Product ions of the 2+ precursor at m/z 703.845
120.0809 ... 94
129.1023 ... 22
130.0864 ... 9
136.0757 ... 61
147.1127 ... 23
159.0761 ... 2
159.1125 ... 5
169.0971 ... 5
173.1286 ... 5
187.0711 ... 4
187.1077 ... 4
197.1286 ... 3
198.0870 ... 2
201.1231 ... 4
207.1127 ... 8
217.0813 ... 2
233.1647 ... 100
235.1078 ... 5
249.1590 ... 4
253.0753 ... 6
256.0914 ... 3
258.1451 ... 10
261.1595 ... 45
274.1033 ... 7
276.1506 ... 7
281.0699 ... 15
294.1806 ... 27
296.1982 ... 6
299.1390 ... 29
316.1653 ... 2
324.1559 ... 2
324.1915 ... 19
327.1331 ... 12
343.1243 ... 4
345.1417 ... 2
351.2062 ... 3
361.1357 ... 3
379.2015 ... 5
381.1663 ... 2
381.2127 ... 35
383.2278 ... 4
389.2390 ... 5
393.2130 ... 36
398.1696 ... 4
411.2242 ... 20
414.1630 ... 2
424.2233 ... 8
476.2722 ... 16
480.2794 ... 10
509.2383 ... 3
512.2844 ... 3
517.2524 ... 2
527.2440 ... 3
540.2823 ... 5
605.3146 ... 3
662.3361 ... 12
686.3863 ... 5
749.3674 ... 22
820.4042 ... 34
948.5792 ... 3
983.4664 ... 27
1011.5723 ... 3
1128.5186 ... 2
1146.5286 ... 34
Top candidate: FIYYASGESIEK
Match probability: 99%
Other possibilities: nothing close
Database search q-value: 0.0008 | Residues whose order the peaks leave open: F1-I2, I10-E11
Peak labels:
120.08,imm F
129.10,y1-H2O
130.09,y1-NH3
136.08,imm Y
147.11,y1
159.08,int. AS
173.13,int. SI-CO
187.07,int. GE
201.12,int. SI
207.11,int. YA-CO
217.08,int. ES
233.16,a2
235.11,int. YA
256.09,int. SGE-H2O
258.15,y2-H2O
261.16,b2
274.10,int. SGE
299.14,int. YY-CO
327.13,int. YY
345.14,int. ASGE
361.14,int. SGES
389.24,y3
398.17,int. YYA
424.22,b3
476.27,y4
605.31,y5
662.34,y6
749.37,y7
820.40,y8
983.47,y9
1128.52,y10-H2O
1146.53,y10

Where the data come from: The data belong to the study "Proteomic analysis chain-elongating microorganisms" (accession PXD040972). A chain-elongating enrichment culture dominated by Clostridium kluyveri was grown in batch bioreactors with ethanol as the only substrate (or with added acetate or butyrate) to test whether the catabolic stoichiometry shifts, for example to direct ethanol-to-hexanoate conversion. Whole-cell shotgun proteomics compared biomass from the inoculum with samples taken at the start of later metabolic phases of the ethanol-only batch, each injected in technical replicate. The sample: organism: Clostridium kluyveri-dominated enrichment culture; material: cell pellet; medium: mineral medium. The protease used was trypsin. MS/MS on Q Exactive, fragmentation by HCD.